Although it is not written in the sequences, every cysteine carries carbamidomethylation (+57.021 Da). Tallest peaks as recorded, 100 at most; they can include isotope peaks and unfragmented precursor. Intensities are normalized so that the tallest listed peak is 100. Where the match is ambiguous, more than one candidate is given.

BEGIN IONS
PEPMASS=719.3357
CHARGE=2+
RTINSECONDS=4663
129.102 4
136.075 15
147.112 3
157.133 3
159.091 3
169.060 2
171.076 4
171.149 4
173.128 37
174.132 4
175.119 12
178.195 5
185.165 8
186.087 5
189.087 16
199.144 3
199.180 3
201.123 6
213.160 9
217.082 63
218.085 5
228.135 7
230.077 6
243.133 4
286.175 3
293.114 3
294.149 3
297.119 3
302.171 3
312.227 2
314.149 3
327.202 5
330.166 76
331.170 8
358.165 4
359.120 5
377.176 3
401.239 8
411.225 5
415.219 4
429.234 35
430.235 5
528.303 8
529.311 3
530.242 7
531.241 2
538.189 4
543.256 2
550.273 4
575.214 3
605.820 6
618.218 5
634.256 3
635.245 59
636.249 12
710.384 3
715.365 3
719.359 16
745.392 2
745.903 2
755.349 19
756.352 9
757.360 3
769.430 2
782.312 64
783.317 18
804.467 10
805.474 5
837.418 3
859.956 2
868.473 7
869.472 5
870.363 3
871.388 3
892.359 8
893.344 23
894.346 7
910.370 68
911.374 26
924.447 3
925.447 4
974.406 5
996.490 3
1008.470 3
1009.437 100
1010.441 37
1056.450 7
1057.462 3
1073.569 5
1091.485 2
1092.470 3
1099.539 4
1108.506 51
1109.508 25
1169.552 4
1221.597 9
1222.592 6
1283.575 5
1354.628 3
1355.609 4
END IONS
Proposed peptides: none found
Precursor neutral mass: 1436.657 Da

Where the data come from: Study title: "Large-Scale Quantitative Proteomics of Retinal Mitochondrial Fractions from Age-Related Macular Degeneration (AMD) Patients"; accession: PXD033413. This one is from Homo sapiens. Digestion enzyme: trypsin. Data were collected on Orbitrap Fusion Lumos.